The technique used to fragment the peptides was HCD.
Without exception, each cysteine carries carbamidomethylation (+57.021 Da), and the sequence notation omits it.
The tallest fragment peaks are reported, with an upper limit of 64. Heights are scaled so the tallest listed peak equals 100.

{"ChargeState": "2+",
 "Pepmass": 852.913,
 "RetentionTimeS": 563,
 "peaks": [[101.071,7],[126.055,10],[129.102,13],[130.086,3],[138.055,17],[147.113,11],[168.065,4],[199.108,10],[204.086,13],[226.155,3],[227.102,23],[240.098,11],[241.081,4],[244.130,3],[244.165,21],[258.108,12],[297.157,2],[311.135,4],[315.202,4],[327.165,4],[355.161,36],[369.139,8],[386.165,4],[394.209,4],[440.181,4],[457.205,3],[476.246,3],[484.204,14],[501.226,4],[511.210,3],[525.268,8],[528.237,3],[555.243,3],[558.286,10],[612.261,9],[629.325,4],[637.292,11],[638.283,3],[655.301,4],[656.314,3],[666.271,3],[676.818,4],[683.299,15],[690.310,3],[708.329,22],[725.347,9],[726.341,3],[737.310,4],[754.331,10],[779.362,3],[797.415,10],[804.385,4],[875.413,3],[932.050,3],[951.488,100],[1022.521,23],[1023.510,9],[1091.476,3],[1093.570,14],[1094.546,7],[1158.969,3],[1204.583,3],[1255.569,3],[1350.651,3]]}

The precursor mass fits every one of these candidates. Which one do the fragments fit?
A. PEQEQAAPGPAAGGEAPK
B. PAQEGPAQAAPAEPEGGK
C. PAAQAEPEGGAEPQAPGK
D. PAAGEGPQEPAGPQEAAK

A
Count the b and y ions that match: 18 for A, 4 for B, 3 for C and 4 for D.

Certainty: near certain, 99%
Labelled peaks: 951.49 -> y11, 355.16 -> b3, 227.10 -> b2, 1022.52 -> y12, 244.17 -> y2, 683.30 -> b6, 1093.57 -> y13, 484.20 -> b4, 129.10 -> y1-H2O, 258.11 -> int EQ, 147.11 -> y1, 240.10 -> int EQ-H2O, 797.42 -> y9, 199.11 -> a2, 558.29 -> y6, 754.33 -> b7, 612.26 -> b5, 101.07 -> imm(Q), 327.17 -> a3, 629.33 -> y7, 315.20 -> y3, 386.17 -> int QEQ, 737.31 -> b7-NH3, 394.21 -> int PGPAA, 655.30 -> a6, 804.39 -> y17(2+), 457.21 -> int QEQA, 226.16 -> y2-H2O, 130.09 -> y1-NH3, 726.34 -> a7, 666.27 -> b6-NH3, 1350.65 -> y15, 476.25 -> y11(2+), 297.16 -> int AAPG